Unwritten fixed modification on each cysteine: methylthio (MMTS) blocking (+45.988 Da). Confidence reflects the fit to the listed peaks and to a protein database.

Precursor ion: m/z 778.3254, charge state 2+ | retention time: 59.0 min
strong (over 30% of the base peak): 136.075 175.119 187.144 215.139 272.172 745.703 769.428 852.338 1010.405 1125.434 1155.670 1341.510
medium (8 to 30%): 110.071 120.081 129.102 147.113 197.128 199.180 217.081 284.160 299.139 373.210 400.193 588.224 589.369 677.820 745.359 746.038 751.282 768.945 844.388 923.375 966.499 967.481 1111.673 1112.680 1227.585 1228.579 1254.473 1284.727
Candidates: {"LTSEDSATYYCTR": "confident, 99%"}
Theoretical neutral mass: 1554.6330 Da; Mass error: +2.1 ppm; Protein: Ig-like domain-containing protein (A0ABK0LGP7); Measured neutral mass: 1554.636 Da; Residues whose order the peaks leave open: L1-T2, T8-Y9, Y10-T12
Peak annotations:
| m/z | ion |
|---|---|
| 175.119 | y1 |
| 588.224 | y4 |
| 852.338 | y6 |
| 923.375 | y7 |
| 1010.405 | y8 |
| 1125.434 | y9 |
| 1254.473 | y10 |
| 1341.510 | y11 |
| 215.139 | b2 |
| 197.128 | b2-H2O |
| 284.160 | b3-H2O |
| 187.144 | a2 |
| 217.081 | int(SE) |
| 136.075 | immonium Y |

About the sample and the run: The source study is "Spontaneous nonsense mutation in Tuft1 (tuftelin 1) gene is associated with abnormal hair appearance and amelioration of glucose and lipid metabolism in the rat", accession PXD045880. The sample comes from Rattus norvegicus. Conditions of this sample: strain: BXH6 recombinant inbred; material: liver; genotype: Tuft1 nonsense mutant. Proteolysis was carried out with trypsin. For these measurements the instrument was Orbitrap Exploris 480 and fragmentation was done by HCD.